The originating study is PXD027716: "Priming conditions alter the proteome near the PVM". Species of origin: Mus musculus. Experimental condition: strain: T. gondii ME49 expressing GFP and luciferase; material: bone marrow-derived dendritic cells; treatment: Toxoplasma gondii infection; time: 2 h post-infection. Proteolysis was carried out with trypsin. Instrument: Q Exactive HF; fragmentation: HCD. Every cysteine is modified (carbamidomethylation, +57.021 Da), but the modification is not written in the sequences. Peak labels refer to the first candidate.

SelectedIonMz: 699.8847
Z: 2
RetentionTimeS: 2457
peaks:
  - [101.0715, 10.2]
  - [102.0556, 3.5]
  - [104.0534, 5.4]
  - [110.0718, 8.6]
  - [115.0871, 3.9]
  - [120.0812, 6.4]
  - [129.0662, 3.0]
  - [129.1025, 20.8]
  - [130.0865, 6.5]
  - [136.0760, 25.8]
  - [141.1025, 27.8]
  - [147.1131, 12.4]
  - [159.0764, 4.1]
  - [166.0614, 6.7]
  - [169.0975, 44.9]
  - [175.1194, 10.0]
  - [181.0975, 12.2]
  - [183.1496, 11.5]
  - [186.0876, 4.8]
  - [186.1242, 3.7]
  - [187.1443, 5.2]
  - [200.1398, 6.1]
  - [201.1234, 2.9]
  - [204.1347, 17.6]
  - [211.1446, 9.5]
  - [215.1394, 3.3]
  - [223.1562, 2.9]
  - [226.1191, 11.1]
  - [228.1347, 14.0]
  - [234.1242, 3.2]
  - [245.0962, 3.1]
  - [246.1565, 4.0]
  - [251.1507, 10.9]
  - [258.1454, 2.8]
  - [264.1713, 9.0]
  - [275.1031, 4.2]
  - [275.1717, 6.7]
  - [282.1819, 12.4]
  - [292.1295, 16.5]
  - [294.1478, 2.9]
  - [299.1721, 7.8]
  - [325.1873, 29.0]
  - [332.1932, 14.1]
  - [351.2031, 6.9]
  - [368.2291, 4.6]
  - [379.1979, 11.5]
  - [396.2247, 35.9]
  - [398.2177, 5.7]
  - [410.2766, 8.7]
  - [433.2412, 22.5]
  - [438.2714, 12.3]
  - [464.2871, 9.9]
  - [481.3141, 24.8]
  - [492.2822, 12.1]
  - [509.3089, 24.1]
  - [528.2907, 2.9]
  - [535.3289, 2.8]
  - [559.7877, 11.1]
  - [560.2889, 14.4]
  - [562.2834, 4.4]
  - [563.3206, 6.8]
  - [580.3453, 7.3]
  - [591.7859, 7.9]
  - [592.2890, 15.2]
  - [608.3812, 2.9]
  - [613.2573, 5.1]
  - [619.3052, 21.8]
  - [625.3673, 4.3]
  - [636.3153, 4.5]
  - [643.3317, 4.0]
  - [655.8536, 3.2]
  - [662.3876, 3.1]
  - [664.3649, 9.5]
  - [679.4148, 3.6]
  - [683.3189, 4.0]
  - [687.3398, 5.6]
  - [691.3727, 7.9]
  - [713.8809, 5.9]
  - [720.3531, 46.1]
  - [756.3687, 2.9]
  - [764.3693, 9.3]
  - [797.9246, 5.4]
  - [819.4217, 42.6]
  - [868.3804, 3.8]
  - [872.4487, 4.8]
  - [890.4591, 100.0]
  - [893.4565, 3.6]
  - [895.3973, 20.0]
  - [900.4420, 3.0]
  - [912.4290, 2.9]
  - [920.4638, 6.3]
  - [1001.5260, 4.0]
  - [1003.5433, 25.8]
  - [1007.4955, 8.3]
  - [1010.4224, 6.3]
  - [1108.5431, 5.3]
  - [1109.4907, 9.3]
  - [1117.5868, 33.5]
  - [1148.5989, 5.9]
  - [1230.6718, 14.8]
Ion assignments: 890.4591 is y10 | 720.3531 is y8 | 169.0975 is b2 | 819.4217 is y9 | 396.2247 is b4 | 1117.5868 is y12 | 325.1873 is int(PLN) | 141.1025 is a2 | 1003.5433 is y11 | 481.3141 is a5 | 509.3089 is b5 | 433.2412 is y5 | 619.3052 is y7 | 129.1025 is y1-H2O | 204.1347 is y2 | 1230.6718 is y13 | 332.1932 is y4 | 228.1347 is int(LN) | 282.1819 is b3 | 147.1131 is y1 | 438.2714 is int(PLNI) | 492.2822 is b5-NH3 | 183.1496 is int(PL-CO) | 379.1979 is b4-NH3 | 101.0715 is int(GA-CO) | 211.1446 is int(PL) | 664.3649 is y14^2 | 264.1713 is b3-H2O | 691.3727 is precursor-NH3^2 | 299.1721 is int(NIA) | 580.3453 is b6 | 563.3206 is b6-NH3 | 275.1717 is y3 | 130.0865 is y1-NH3 | 200.1398 is int(LN-CO) | 186.0876 is int(GAG) | 872.4487 is y10-H2O | 368.2291 is a4 | 562.2834 is y6 | 159.0764 is int(TG) | 186.1242 is y2-H2O | 679.4148 is b7 | 102.0556 is immonium E | 655.8536 is y14-NH3^2 | 662.3876 is b7-NH3 | 129.0662 is int(GA) | 608.3812 is int(PLNIAV) | 201.1234 is int(VT) | 258.1454 is y3-NH3
First choice: APLNIAVTGETGAGK (confidence 99%)
PTMs: none | Formula: C60H103N17O21 | Precursor mass error: +2.4 ppm | Bonds covered: 14 of 14 | Measured neutral mass: 1397.755 Da
Probable co-eluting peptide: YQVDPDACFSAK, 2+, precursor 700.81. Ions: 292.1295 is b2 | 683.3189 is y6 | 895.3973 is y8 | 1010.4224 is y9 | 1109.4907 is y10